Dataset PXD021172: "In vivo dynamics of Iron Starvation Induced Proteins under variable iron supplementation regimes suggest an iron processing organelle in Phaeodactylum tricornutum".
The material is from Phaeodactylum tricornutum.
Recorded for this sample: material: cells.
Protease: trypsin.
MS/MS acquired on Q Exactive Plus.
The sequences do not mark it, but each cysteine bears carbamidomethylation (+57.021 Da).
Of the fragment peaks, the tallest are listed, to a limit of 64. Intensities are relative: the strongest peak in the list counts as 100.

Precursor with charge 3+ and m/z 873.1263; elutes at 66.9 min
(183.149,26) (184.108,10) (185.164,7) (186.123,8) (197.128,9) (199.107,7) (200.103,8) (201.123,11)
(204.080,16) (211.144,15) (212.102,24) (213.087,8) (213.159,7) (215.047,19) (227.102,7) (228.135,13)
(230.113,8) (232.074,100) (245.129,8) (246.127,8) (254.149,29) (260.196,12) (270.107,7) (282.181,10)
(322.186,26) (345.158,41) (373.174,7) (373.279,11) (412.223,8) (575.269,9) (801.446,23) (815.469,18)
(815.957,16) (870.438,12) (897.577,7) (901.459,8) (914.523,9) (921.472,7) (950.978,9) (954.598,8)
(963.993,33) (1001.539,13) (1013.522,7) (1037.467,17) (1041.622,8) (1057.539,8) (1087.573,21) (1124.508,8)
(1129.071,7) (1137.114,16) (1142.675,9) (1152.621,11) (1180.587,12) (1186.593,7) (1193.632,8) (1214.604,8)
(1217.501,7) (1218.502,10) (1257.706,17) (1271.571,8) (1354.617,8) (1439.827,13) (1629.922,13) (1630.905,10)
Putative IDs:
1) ACIVGDTVGDPFKDTSGPSLNILIK (confidence 0.99)
Modified residues: only the fixed ones
Precursor error: +3.9 ppm
Cleavages seen: 12 of 24
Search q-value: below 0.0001
Order taken from the database: A1-C2, G5-D6, T7-D10, P11-K13, P18-I22, I24-K25
Annotated peaks:
- 260.196: y2 +IK
- 373.279: y3 +L
- 897.577: y8
- 954.598: y9 +G
- 1041.622: y10 +S
- 1142.675: y11 +T
- 1257.706: y12 +D
- 1629.922: y15 +PFK
- 815.469: y15++
- 1001.539: y19++
- 1087.573: y21++ +GD
- 1137.114: y22++ +V
- 1193.632: y23++ +I
- 232.074: b2 +AC
- 345.158: b3 +I
- 204.080: a2
- 270.107: int. GDP